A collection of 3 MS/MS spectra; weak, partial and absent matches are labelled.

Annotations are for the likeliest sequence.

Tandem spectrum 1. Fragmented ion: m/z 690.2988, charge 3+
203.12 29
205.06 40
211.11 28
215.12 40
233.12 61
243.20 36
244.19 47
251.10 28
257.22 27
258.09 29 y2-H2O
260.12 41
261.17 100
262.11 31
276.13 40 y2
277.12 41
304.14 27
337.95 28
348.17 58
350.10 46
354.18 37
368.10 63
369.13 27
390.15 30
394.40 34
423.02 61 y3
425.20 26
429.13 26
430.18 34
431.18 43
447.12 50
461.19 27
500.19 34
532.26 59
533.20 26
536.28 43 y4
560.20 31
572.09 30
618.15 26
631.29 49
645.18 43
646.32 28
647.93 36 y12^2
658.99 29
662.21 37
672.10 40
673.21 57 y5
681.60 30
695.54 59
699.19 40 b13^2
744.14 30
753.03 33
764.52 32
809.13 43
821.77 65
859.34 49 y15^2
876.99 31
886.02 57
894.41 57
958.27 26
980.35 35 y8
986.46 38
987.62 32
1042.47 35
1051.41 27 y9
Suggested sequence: MGYEFM[Oxidation]GADASGYHLFEK (confidence 0.70); else M[Oxidation]GYEFMGADASGYHLFEK (confidence 0.20)
These differ only in where the modification sits.

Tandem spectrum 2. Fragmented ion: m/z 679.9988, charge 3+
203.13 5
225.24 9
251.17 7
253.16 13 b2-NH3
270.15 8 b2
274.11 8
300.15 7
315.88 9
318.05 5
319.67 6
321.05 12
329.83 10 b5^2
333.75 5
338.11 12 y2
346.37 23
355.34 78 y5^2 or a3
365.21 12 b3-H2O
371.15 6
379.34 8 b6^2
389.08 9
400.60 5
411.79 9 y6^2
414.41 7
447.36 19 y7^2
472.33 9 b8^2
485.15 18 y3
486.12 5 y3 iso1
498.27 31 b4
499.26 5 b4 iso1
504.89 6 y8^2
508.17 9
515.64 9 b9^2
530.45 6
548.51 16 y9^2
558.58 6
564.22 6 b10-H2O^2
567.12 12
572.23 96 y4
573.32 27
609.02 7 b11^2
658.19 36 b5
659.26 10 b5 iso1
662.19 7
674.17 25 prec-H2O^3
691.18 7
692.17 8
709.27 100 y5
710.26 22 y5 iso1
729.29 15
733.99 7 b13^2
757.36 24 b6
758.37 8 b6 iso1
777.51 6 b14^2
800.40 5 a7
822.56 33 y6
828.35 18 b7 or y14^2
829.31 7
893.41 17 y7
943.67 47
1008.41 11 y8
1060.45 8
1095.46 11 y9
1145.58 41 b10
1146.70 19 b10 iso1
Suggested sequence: IRLDC[Carbamidomethyl]VADSDALHSFYR (confidence 0.99)

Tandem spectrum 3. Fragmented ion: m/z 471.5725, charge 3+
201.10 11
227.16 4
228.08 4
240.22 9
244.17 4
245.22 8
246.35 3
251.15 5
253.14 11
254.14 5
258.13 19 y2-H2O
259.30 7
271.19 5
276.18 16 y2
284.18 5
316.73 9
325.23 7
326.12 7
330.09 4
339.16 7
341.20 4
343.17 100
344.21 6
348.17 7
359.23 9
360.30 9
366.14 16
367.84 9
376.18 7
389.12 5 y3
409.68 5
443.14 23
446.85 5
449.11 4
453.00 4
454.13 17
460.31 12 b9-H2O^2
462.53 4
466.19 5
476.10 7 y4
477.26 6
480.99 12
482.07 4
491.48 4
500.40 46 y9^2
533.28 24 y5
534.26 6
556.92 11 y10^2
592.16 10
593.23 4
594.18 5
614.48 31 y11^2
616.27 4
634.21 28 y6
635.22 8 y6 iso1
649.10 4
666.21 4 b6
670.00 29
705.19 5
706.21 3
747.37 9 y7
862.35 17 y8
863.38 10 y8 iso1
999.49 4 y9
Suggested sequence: GQDIHDITGSIEK (confidence 0.99)

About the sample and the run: Sampled organism(s): Bacillus subtilis subsp. subtilis NCIB 3610 = ATCC 6051 = DSM 10. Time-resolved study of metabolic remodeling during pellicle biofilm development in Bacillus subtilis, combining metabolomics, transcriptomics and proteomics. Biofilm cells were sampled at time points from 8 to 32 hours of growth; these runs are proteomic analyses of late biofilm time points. Recorded for this sample: strain: NCIB 3610; material: pellicle biofilm cells; time: 32 h. Protease used: trypsin. Fragmented using HCD. Low-resolution MS/MS; allow 0.5 m/z on fragment masses.